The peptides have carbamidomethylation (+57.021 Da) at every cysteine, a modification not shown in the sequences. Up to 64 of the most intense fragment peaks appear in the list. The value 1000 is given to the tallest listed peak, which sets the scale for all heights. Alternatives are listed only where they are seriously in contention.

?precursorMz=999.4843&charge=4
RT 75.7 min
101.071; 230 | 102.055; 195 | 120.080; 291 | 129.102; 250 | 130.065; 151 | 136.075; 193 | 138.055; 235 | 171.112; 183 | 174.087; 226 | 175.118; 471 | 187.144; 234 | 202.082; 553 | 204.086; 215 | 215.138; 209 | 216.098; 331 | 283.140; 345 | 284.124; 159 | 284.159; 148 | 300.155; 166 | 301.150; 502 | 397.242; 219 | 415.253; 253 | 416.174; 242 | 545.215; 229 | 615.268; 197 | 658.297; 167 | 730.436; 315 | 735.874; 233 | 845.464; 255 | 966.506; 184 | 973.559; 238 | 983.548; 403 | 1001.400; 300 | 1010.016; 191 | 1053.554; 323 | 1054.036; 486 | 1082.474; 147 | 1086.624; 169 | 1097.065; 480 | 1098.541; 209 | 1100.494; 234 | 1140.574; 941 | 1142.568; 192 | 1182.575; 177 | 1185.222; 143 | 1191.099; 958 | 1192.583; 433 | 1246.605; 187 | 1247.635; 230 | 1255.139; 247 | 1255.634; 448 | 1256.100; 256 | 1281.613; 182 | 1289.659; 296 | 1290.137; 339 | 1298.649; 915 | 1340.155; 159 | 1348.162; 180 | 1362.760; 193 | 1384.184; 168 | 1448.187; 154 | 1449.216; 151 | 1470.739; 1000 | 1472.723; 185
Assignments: 175.12 = y1 +R; 730.44 = y5; 845.46 = y6 +D; 973.56 = y7 +K; 1086.62 = y8 +L; 966.51 = y14^2+; 1010.02 = y15^2+ +S; 1053.55 = y16^2+ +S; 1097.07 = y17^2+ +S; 1140.57 = y18^2+ +S; 1191.10 = y19^2+ +T; 1255.14 = y20^2+ +Q; 1298.65 = y21^2+ +S; 1348.16 = y22^2+ +V; 202.08 = b2 +NS; 301.15 = b3 +V; 416.17 = b4 +D; 545.22 = b5 +E; 658.30 = b6 +L; 1001.40 = b9 +NNN(deam); 1100.49 = b10 +V; 1182.58 = y19-NH3^2+; 1246.61 = y20-NH3^2+; 1289.66 = y21-H2O^2+; 1290.14 = y21-NH3^2+; 283.14 = b3-H2O; 284.12 = b3-NH3; 1082.47 = b10-H2O; 174.09 = a2; 171.11 = internal AV; 216.10 = internal SQ; 300.16 = internal VEA; 101.07 = imm. Q; 102.06 = imm. E; 120.08 = imm. F; 136.08 = imm. Y; 1255.63 = y20^2+ isotope
Shortlist: {"NSVDELNNN(deam)VEAVSQTSSSSFQYMYLLKDLWQKR": "45%", "NSVDELNN(deam)NVEAVSQTSSSSFQYMYLLKDLWQKR": "25%", "NSVDELN(deam)NNVEAVSQTSSSSFQYMYLLKDLWQKR": "25%"}
These differ only in where the modification sits.
Source protein: Fibrinogen beta chain (FGB, P02675) | Taxon: Homo sapiens | Neutral mass: 3993.908 Da

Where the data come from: The sample was taken from Homo sapiens. Experimental condition: material: ejaculated spermatozoa. Cleaved with trypsin. How were the ions fragmented? By HCD.